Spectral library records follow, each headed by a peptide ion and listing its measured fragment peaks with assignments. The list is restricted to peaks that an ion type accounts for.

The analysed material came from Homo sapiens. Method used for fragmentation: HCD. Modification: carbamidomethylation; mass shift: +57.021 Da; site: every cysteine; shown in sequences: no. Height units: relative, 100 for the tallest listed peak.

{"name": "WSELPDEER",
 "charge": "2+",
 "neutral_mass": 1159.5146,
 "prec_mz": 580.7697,
 "masses": [159.093, 175.120, 256.111, 274.121, 304.163, 323.148, 385.154, 403.166, 433.206, 548.238, 645.289, 758.372, 887.415, 974.455],
 "heights": [39, 7, 5, 6, 7, 5, 23, 7, 15, 7, 100, 24, 34, 41],
 "ion": ["W immonium", "y1", "b2-H2O", "b2", "y2", "y5²⁺", "b3-H2O", "b3", "y3", "y4", "y5", "y6", "y7", "y8"]}
Confidence: confident, 99%

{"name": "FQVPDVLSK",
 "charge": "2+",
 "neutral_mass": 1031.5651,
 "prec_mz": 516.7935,
 "masses": [120.081, 129.103, 130.087, 147.114, 213.088, 213.160, 234.146, 248.141, 259.108, 276.135, 312.157, 347.230, 375.203, 425.239, 434.249, 446.300, 512.277, 561.330, 658.379, 757.448, 868.481],
 "heights": [92, 13, 2, 6, 15, 3, 13, 4, 27, 100, 30, 15, 7, 15, 3, 17, 5, 5, 98, 53, 17],
 "ion": ["F immonium", "y1-H2O", "y1-NH3", "y1", "PD internal", "VL internal", "y2", "a2", "b2-NH3", "b2", "VPD internal", "y3", "b3", "PDVL internal", "y8-H2O²⁺", "y4", "PDVLS internal", "y5", "y6", "y7", "y8-NH3"]}
Confidence: confident, 99%